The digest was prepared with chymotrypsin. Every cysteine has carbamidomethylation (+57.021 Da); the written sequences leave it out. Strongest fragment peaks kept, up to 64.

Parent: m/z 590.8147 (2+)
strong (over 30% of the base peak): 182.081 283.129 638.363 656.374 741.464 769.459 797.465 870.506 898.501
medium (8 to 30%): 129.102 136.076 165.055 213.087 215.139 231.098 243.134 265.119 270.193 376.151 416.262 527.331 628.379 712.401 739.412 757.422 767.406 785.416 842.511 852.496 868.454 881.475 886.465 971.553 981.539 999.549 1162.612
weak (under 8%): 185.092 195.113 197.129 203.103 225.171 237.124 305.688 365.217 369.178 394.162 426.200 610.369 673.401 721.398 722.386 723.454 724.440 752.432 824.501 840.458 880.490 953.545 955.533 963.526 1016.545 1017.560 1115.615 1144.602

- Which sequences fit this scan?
  RLEKEIETY
Est. probability: 99%

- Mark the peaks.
  136.076 is imm. Y, 182.081 is y1+, 203.103 is int(ET-CO), 213.087 is int(ET-H2O), 215.139 is int(LE-CO), 231.098 is int(ET), 243.134 is int(LE), 265.119 is y2-H2O+, 270.193 is b2+, 283.129 is y2+, 394.162 is y3-H2O+, 527.331 is b4+, 628.379 is a5+, 638.363 is b5-H2O+, 656.374 is b5+, 741.464 is a6+, 752.432 is b6-NH3+, 769.459 is b6+, 870.506 is a7+, 880.490 is b7-H2O+, 881.475 is b7-NH3+, 898.501 is b7+, 971.553 is a8+, 981.539 is b8-H2O+, 999.549 is b8+

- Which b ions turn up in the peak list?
  b2, b4, b5, b6, b7 and b8.